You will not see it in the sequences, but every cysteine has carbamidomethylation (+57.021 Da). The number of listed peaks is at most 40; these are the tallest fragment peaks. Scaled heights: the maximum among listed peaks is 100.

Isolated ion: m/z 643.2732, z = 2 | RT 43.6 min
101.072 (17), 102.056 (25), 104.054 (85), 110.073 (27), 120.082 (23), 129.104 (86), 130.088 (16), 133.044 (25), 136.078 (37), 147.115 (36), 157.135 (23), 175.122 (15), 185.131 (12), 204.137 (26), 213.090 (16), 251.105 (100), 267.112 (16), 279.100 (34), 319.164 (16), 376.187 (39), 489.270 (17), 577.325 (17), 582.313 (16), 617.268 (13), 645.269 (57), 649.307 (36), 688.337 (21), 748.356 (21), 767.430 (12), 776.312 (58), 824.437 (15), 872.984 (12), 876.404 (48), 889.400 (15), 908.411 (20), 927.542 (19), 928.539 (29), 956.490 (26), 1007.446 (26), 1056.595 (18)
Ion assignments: y1 +K (147.12); y6 (688.34); y8 +GM (876.40); y9 +M (1007.45); b2 +DY (279.10); y1-H2O (129.10); y1-NH3 (130.09); a2 (251.11); immonium M (104.05); immonium F (120.08); immonium Y (136.08)
Possible peptides:
1. DYMGMSSGFYK [0.80]
Neutral mass: 1284.532 Da

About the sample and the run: Species sampled: Homo sapiens. Sample details: strain: HK-2; material: cells. Peptides were produced with trypsin as the protease. The instrument was Q Exactive, and the fragmentation method was HCD.